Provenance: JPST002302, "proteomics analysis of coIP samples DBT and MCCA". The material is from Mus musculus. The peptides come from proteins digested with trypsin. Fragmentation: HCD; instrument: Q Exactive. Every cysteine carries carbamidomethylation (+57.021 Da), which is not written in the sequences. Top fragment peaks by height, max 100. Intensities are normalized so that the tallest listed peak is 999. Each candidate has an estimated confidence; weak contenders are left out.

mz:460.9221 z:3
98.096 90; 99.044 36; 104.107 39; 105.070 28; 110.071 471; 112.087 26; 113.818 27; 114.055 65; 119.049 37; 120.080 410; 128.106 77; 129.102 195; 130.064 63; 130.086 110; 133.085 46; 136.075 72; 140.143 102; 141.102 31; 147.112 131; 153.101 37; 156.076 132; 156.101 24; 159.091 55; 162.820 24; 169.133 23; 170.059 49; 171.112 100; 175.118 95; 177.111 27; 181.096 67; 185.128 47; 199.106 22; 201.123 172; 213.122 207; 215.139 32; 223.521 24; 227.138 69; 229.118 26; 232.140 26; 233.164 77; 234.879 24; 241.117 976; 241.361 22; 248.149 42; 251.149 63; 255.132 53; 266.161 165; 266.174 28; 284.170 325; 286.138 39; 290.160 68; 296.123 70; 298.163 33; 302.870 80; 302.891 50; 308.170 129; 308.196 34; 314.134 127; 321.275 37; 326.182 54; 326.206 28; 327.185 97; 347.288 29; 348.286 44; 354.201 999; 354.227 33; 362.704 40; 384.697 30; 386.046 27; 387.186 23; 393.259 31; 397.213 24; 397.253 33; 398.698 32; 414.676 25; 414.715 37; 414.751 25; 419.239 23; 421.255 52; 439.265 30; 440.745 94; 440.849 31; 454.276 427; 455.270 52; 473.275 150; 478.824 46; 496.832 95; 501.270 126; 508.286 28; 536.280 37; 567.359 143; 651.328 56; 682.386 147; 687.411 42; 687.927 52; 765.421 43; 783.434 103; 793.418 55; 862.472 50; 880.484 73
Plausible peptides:
#1 [Delta:H(2)C(2)]-VDLFPTDIGLHK: probable
Modifications: an acetaldehyde adduct on the N-terminus | Explained intensity: 69% | Cleavages seen: 10 of 11 | Protein match: Protein-glutamine gamma-glutamyltransferase 2 (Tgm2, P21981) | Protein's organism: Mus musculus | Measured neutral mass: 1379.744 Da
Peak identities: 98.096 = a1, 110.071 = immonium H, 120.080 = immonium F, 129.102 = y1-H2O, 130.086 = y1-NH3, 147.112 = y1, 171.112 = internal-IG, 181.096 = internal-PT-H2O, 199.106 = internal-PT, 201.123 = internal-DL-CO, 213.122 = a2, 229.118 = internal-DL, 241.117 = b2, 251.149 = internal-LH, 266.161 = y2-H2O, 284.170 = y2, 286.138 = internal-DIG, 296.123 = internal-PTD-H2O, 308.170 = internal-GLH, 314.134 = internal-PTD, 326.206 = a3, 354.201 = b3, 387.186 = internal-TDIG, 397.253 = y3, 421.255 = internal-IGLH, 440.745 = y8++, 454.276 = y4, 473.275 = a4, 501.270 = b4, 567.359 = y5, 682.386 = y6, 765.421 = y7-H2O, 783.434 = y7, 862.472 = y8-H2O, 880.484 = y8